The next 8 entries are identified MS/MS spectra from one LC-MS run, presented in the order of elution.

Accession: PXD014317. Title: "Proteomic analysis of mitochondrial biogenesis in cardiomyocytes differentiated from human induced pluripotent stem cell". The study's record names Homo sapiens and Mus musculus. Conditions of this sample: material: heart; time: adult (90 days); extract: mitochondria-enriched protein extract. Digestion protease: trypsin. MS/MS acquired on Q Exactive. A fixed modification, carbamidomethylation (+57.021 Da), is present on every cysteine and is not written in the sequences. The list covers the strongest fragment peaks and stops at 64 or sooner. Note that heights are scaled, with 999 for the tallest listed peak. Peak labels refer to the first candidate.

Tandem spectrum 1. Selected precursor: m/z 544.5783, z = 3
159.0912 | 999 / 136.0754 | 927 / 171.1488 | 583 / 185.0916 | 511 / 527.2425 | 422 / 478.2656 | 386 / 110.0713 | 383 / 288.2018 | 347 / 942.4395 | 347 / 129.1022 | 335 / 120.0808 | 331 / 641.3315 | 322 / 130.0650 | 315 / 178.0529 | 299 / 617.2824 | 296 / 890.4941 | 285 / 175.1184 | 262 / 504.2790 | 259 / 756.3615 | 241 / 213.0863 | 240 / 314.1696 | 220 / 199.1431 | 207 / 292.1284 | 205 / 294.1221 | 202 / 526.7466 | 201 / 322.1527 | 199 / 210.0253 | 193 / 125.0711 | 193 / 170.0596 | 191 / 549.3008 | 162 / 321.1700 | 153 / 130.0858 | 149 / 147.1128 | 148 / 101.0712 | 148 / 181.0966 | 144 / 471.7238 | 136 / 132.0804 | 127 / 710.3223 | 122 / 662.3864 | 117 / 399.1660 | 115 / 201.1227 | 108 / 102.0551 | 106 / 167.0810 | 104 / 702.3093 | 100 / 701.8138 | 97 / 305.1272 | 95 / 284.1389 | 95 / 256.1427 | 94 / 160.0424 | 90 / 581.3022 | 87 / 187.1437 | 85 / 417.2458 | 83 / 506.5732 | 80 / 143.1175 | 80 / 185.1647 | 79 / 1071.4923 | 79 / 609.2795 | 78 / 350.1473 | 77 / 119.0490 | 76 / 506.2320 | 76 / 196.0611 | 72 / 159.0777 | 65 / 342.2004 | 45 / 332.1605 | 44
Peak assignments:
- 175.1184: y1
- 288.2018: y2
- 417.2458: y3
- 504.2790: y4
- 641.3315: y5
- 321.1700: y5(2+)
- 756.3615: y6
- 942.4395: y7
- 471.7238: y7(2+)
- 617.2824: y9(2+)
- 710.3223: y10(2+)
- 506.2320: y11(3+)
- 213.0863: b2
- 399.1660: b3
- 526.7466: y8-18(2+)
- 527.2425: y8-17(2+)
- 701.8138: y10-17(2+)
- 185.0916: a2
- 256.1427: int(PW-28)
- 284.1389: int(PW)
- 292.1284: int(YQ)
- 322.1527: int(WY-28)
- 350.1473: int(WY)
- 101.0712: Imm-Q
- 102.0551: Imm-E
- 110.0713: Imm-H
- 136.0754: Imm-Y
- 159.0912: Imm-W
- 702.3093: y10-17(2+) M+1
Match: DPWYQWDHSELR
How sure: secure, 99%
Other possibilities: none
Apparently also in the isolation window: VVDLLAPYAK [z=2] - y1 147.1128, b2 199.1431, b3 314.1696, y4 478.2656, y5 549.3008, y6 662.3864, y8 890.4941

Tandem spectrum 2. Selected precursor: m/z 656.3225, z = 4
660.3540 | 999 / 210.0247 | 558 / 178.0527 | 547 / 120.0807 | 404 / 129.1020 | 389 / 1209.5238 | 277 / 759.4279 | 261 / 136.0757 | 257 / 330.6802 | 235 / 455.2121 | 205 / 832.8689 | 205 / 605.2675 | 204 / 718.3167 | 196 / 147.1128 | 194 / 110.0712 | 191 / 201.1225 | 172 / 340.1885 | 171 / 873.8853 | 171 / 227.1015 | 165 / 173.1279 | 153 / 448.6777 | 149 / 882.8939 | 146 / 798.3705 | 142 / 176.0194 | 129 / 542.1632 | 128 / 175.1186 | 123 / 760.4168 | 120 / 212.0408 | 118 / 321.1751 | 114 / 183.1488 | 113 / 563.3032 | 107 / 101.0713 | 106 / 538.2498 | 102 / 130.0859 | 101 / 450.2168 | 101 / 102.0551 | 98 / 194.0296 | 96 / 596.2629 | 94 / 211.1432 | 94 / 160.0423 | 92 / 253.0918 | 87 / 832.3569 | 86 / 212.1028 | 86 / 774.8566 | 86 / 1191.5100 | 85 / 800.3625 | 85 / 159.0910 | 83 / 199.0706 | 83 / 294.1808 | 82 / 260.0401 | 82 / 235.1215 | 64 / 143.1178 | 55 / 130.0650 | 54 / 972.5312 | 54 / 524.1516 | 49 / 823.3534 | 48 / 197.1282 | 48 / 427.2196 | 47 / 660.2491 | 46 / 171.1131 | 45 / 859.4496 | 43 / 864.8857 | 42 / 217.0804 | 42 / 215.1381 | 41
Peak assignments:
- 147.1128: y1
- 321.1751: y3
- 450.2168: y4
- 563.3032: y5
- 660.3540: y6
- 330.6802: y6(2+)
- 759.4279: y7
- 542.1632: b4
- 1209.5238: b10
- 605.2675: b10(2+)
- 718.3167: b12(2+)
- 774.8566: b13(2+)
- 832.3569: b14(2+)
- 882.8939: b15(2+)
- 129.1020: y1-18
- 130.0859: y1-17
- 524.1516: b4-18
- 1191.5100: b10-18
- 596.2629: b10-18(2+)
- 823.3534: b14-18(2+)
- 873.8853: b15-18(2+)
- 102.0551: a1
- 173.1279: int(TV-28)
- 183.1488: int(PL-28)
- 197.1282: int(VP)
- 199.0706: int(DT-18)
- 201.1225: int(TV)
- 211.1432: int(PL)
- 217.0804: int(DT)
- 227.1015: int(PE)
- 253.0918: int(HD)
- 340.1885: int(PEL)
- 427.2196: int(PLES)
- 455.2121: int(PELD)
- 110.0712: Imm-H
Match: ECHDPSDRLVPELDTVVPLESSK
How sure: secure, 99%
Other possibilities: none

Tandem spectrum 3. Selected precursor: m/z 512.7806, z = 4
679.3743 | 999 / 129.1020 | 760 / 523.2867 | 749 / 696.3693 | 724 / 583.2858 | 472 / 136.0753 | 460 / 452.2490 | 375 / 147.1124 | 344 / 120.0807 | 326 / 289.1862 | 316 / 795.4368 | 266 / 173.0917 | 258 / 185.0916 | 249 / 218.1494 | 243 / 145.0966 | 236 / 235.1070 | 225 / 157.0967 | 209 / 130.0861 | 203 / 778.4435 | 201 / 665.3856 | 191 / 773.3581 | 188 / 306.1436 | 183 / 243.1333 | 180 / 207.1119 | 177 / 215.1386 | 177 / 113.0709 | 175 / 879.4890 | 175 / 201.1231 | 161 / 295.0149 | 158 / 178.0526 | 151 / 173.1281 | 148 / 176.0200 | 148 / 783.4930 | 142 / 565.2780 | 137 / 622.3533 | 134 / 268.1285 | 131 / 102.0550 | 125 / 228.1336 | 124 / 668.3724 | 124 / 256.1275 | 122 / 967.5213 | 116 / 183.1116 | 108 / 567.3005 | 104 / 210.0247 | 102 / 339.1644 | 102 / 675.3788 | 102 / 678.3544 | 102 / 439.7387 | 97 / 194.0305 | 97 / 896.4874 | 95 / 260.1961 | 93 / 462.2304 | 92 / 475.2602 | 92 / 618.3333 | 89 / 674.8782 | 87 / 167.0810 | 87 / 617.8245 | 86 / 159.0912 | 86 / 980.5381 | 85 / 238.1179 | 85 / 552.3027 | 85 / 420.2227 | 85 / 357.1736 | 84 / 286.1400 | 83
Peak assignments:
- 147.1124: y1
- 218.1494: y2
- 289.1862: y3
- 145.0966: y3(2+)
- 452.2490: y4
- 523.2867: y5
- 622.3533: y6
- 679.3743: y7
- 778.4435: y8
- 879.4890: y9
- 980.5381: y10
- 420.2227: b4
- 583.2858: b5
- 696.3693: b6
- 795.4368: b7
- 896.4874: b8
- 967.5213: b9
- 129.1020: y1-18
- 130.0861: y1-17
- 201.1231: y2-17
- 618.3333: y13-18(2+)
- 565.2780: b5-18
- 678.3544: b6-18
- 439.7387: b8-18(2+)
- 475.2602: b9-18(2+)
- 668.3724: a6
- 157.0967: int(VG)
- 173.0917: int(TA)
- 207.1119: int(FS-28)
- 228.1336: int(GVA)
- 235.1070: int(FS)
- 306.1436: int(AYA)
- 120.0807: Imm-F
- 136.0753: Imm-Y
Match: KGFSYLVTATTTVGVAYAAK
How sure: secure, 99%
Other possibilities: none

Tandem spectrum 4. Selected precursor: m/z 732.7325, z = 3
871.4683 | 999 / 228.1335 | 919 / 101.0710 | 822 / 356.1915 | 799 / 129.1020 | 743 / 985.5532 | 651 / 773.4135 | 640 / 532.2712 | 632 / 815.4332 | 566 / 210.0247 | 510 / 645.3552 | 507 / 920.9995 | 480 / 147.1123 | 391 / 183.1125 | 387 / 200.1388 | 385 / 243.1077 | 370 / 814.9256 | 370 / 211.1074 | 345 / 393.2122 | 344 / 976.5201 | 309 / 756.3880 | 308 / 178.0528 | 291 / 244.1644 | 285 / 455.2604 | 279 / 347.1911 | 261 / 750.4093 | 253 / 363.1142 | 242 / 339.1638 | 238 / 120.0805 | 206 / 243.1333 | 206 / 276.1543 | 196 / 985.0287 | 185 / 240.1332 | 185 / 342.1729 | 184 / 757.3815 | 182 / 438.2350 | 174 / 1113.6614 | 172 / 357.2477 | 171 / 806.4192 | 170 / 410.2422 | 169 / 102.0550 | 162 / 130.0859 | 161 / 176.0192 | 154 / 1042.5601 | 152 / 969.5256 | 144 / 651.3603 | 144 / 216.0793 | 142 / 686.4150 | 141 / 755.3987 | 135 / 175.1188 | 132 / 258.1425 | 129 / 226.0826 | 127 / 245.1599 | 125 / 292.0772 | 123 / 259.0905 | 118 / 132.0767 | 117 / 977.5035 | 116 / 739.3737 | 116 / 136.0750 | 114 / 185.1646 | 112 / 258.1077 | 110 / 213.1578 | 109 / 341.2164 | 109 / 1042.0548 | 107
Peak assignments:
- 147.1123: y1
- 276.1543: y2
- 347.1911: y3
- 532.2712: y5
- 645.3552: y6
- 773.4135: y7
- 1113.6614: y10
- 750.4093: y13(2+)
- 814.9256: y14(2+)
- 871.4683: y15(2+)
- 920.9995: y16(2+)
- 985.0287: y17(2+)
- 1042.0548: y18(2+)
- 228.1335: b2
- 356.1915: b3
- 455.2604: b4
- 129.1020: y1-18
- 130.0859: y1-17
- 258.1425: y2-18
- 755.3987: y7-18
- 756.3880: y7-17
- 806.4192: y14-17(2+)
- 976.5201: y17-17(2+)
- 211.1074: b2-17
- 339.1638: b3-17
- 438.2350: b4-17
- 200.1388: a2
- 185.1646: int(VL-28)
- 213.1578: int(VL)
- 243.1077: int(NQ)
- 243.1333: int(LE)
- 258.1077: int(EQ)
- 259.0905: int(EE)
- 341.2164: int(QVL)
- 101.0710: Imm-Q
- 102.0550: Imm-E
- 815.4332: y14(2+) M+1
- 1042.5601: y18(2+) M+1
Match: LNQVLEEEQKLVQLGQAEK
How sure: secure, 99%
Other possibilities: none

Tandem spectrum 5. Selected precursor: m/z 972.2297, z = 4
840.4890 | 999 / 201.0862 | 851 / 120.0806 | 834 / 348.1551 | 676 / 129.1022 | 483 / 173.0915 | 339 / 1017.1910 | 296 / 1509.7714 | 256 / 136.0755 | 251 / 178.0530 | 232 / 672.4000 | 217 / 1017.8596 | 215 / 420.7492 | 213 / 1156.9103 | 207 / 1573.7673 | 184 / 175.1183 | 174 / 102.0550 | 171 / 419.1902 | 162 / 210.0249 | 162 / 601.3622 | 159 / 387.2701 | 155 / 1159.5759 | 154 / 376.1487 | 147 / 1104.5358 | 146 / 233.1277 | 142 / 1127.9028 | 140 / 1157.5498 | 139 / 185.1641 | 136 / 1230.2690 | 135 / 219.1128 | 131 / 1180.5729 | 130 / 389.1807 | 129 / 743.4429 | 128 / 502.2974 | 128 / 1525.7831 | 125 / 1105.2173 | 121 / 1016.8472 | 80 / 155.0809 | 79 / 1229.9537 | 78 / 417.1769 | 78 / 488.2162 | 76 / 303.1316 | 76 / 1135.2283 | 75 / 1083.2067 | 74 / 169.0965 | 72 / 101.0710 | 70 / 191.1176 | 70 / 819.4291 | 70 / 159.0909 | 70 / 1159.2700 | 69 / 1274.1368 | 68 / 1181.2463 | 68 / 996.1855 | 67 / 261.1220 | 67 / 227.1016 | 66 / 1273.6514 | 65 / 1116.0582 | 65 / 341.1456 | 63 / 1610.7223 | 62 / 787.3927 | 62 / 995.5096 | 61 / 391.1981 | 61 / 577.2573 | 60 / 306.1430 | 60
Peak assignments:
- 175.1183: y1
- 387.2701: y3
- 502.2974: y4
- 601.3622: y5
- 672.4000: y6
- 743.4429: y7
- 840.4890: y8
- 420.7492: y8(2+)
- 1573.7673: y15
- 787.3927: y15(2+)
- 1016.8472: y30(3+)
- 201.0862: b2
- 348.1551: b3
- 419.1902: b4
- 577.2573: b6
- 488.2162: b5-18
- 173.0915: a2
- 391.1981: a4
- 155.0809: int(PG)
- 169.0965: int(PA)
- 191.1176: int(FA-28)
- 219.1128: int(FA)
- 227.1016: int(PE)
- 306.1430: int(FAS)
- 102.0550: Imm-E
- 120.0806: Imm-F
Match: AEFASACTPGLHVDLSAAGSEIKPEVSSSM(ox)PAAVDVLR
How sure: probable, 90%
Other possibilities: none

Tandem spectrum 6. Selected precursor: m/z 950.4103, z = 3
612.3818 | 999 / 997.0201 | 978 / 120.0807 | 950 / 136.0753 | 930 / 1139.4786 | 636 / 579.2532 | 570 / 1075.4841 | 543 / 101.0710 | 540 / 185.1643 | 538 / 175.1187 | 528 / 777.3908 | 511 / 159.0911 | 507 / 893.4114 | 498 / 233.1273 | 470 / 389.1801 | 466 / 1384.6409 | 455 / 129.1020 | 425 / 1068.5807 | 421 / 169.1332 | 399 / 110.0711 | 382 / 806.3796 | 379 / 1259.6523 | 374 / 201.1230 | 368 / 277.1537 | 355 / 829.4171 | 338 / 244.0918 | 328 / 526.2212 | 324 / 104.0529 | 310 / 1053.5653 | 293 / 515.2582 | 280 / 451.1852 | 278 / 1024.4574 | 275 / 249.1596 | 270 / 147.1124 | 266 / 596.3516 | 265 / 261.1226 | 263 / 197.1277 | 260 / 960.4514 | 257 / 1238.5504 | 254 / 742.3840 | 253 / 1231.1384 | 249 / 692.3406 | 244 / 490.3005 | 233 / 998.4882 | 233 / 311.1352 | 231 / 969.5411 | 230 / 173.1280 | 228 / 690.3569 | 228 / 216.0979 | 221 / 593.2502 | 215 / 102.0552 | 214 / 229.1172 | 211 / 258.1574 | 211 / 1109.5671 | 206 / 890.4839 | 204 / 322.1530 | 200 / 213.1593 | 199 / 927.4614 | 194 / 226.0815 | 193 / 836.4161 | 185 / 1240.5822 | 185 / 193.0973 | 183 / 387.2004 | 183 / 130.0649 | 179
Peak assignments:
- 175.1187: y1
- 322.1530: y2
- 579.2532: y4
- 692.3406: y5
- 806.3796: y6
- 893.4114: y7
- 1024.4574: y8
- 1139.4786: y9
- 1238.5504: y10
- 258.1574: y2-64
- 387.2004: y3-64
- 515.2582: y4-64
- 742.3840: y6-64
- 829.4171: y7-64
- 960.4514: y8-64
- 1075.4841: y9-64
- 311.1352: b3-18
- 526.2212: b5-18
- 102.0552: a1
- 101.0710: Imm-Q
- 104.0529: Imm-M
- 120.0807: Imm-F
Match: EAQNTCAMLTTFNEVDMSNIQEM(ox)R
How sure: probable, 90%
Other possibilities: none

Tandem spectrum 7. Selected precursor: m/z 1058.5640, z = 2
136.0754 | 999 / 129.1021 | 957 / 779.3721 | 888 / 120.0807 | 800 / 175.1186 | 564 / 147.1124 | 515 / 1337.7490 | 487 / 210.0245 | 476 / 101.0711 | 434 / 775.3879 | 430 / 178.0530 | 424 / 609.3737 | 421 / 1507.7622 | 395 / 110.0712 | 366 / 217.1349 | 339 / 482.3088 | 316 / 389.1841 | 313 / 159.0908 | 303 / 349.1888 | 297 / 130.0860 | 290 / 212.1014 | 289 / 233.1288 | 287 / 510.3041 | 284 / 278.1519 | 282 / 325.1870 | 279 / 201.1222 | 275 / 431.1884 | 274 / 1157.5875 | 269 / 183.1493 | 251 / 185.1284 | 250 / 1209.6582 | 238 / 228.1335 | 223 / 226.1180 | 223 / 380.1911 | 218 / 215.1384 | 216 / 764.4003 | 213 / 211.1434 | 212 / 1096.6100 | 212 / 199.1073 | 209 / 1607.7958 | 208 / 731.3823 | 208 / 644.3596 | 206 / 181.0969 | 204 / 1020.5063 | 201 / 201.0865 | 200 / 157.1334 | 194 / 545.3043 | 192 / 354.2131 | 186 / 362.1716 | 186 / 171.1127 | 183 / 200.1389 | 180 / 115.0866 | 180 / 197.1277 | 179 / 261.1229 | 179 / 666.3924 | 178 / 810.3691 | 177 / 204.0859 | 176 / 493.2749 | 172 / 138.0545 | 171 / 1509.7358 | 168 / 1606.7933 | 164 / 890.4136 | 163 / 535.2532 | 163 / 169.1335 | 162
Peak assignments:
- 147.1124: y1
- 278.1519: y2
- 349.1888: y3
- 535.2532: y5
- 779.3721: y7
- 1020.5063: y9
- 1507.7622: y14
- 510.3041: b5
- 609.3737: b6
- 666.3924: b7
- 1096.6100: b11
- 1337.7490: b13
- 129.1021: y1-18
- 130.0860: y1-17
- 261.1229: y2-17
- 890.4136: y8-17
- 380.1911: b4-17
- 493.2749: b5-17
- 482.3088: a5
- 325.1870: int(PNI)
- 431.1884: int(PFAD)
- 101.0711: Imm-Q
- 120.0807: Imm-F
- 136.0754: Imm-Y
Match: KGPNIVGPYGILQPFADAMK
How sure: probable, 90%
Other possibilities: none

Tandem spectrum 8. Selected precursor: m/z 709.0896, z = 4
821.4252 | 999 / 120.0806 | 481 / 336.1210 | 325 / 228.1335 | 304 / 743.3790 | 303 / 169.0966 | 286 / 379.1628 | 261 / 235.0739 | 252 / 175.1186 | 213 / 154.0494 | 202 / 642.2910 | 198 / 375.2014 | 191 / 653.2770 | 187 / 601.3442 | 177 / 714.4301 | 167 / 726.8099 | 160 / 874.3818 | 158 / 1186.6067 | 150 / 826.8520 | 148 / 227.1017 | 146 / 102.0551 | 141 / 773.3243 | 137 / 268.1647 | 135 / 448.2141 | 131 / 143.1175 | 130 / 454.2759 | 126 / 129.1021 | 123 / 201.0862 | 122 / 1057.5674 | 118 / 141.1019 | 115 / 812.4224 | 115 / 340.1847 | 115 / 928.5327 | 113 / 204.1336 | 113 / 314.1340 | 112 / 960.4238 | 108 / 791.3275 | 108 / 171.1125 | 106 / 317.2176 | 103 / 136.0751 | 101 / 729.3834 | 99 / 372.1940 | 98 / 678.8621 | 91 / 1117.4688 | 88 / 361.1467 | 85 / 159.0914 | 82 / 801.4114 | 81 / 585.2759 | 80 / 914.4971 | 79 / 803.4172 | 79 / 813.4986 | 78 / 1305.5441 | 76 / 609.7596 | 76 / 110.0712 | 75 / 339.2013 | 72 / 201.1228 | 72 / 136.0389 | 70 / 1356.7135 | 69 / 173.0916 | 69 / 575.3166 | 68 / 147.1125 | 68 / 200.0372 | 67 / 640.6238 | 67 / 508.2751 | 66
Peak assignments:
- 175.1186: y1
- 448.2141: y4
- 585.2759: y5
- 642.2910: y6
- 874.3818: y8
- 1117.4688: y10
- 609.7596: y11(2+)
- 1305.5441: y12
- 653.2770: y12(2+)
- 726.8099: y13(2+)
- 791.3275: y14(2+)
- 826.8520: y15(2+)
- 960.4238: y18(2+)
- 640.6238: y18(3+)
- 228.1335: b2
- 375.2014: b3
- 575.3166: b5
- 801.4114: b7
- 914.4971: b8
- 268.1647: int(PAV)
- 314.1340: int(SPE)
- 339.2013: int(PAVA)
- 340.1847: int(PEL)
- 508.2751: int(PELPA)
- 102.0551: Imm-E
- 110.0712: Imm-H
- 120.0806: Imm-F
Match: LNFLSPELPAVAEFSTNETMGHSADR
How sure: secure, 99%
Other possibilities: none